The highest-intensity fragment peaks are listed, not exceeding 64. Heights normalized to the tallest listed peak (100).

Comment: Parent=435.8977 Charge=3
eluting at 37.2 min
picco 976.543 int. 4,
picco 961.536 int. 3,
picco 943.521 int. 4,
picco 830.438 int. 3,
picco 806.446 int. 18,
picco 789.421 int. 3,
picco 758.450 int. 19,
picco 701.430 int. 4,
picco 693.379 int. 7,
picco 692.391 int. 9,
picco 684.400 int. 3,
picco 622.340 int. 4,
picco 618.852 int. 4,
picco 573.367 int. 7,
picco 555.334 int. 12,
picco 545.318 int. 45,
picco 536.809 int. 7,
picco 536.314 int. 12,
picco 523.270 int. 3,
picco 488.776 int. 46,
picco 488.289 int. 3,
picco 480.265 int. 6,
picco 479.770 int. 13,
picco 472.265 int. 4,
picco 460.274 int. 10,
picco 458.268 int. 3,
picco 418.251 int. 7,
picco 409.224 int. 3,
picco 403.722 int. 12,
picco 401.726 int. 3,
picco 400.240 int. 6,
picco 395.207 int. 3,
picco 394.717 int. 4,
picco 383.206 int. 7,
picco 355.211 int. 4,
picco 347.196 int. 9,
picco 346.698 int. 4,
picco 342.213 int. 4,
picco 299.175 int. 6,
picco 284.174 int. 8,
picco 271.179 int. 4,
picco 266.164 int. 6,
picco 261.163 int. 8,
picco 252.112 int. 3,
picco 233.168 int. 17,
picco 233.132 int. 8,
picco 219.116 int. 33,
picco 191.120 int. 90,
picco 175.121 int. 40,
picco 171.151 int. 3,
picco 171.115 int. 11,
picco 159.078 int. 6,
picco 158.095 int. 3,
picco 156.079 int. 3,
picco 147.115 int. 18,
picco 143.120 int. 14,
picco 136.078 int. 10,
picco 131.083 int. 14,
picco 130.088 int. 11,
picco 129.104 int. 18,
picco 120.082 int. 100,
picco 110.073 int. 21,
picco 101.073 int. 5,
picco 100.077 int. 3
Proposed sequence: SAPYNFGHVVSK, probability 45%; alternatively anything else, probability 55%
Observed mass: 1304.671 Da
Annotated peaks:
picco 976.543 int. 4 <?>,
picco 961.536 int. 3 <?>,
picco 943.521 int. 4 <?>,
picco 830.438 int. 3 <?>,
picco 806.446 int. 18 <?>,
picco 789.421 int. 3 <?>,
picco 758.450 int. 19 <?>,
picco 701.430 int. 4 <?>,
picco 693.379 int. 7 <?>,
picco 692.391 int. 9 <?>,
picco 684.400 int. 3 <?>,
picco 622.340 int. 4 <?>,
picco 618.852 int. 4 <?>,
picco 573.367 int. 7 <?>,
picco 555.334 int. 12 <?>,
picco 545.318 int. 45 <?>,
picco 536.809 int. 7 <?>,
picco 536.314 int. 12 <?>,
picco 523.270 int. 3 <?>,
picco 488.776 int. 46 <?>,
picco 488.289 int. 3 <?>,
picco 480.265 int. 6 <?>,
picco 479.770 int. 13 <?>,
picco 472.265 int. 4 <?>,
picco 460.274 int. 10 <?>,
picco 458.268 int. 3 <?>,
picco 418.251 int. 7 <?>,
picco 409.224 int. 3 <?>,
picco 403.722 int. 12 <?>,
picco 401.726 int. 3 <?>,
picco 400.240 int. 6 <?>,
picco 395.207 int. 3 <?>,
picco 394.717 int. 4 <?>,
picco 383.206 int. 7 <?>,
picco 355.211 int. 4 <?>,
picco 347.196 int. 9 <?>,
picco 346.698 int. 4 <?>,
picco 342.213 int. 4 <?>,
picco 299.175 int. 6 <?>,
picco 284.174 int. 8 <?>,
picco 271.179 int. 4 <?>,
picco 266.164 int. 6 <?>,
picco 261.163 int. 8 <?>,
picco 252.112 int. 3 <?>,
picco 233.168 int. 17 <?>,
picco 233.132 int. 8 <?>,
picco 219.116 int. 33 <?>,
picco 191.120 int. 90 <?>,
picco 175.121 int. 40 <?>,
picco 171.151 int. 3 <?>,
picco 171.115 int. 11 <?>,
picco 159.078 int. 6 <b2>,
picco 158.095 int. 3 <?>,
picco 156.079 int. 3 <?>,
picco 147.115 int. 18 <y1>,
picco 143.120 int. 14 <?>,
picco 136.078 int. 10 <immonium Y>,
picco 131.083 int. 14 <a2>,
picco 130.088 int. 11 <y1-NH3>,
picco 129.104 int. 18 <y1-H2O>,
picco 120.082 int. 100 <immonium F>,
picco 110.073 int. 21 <immonium H>,
picco 101.073 int. 5 <?>,
picco 100.077 int. 3 <?>

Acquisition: Experimental condition: material: bacterial cells; medium: meat simulation medium; time: exponential growth phase. Peptides were produced with trypsin as the protease. For these measurements the instrument was Q Exactive HF-X and fragmentation was done by HCD.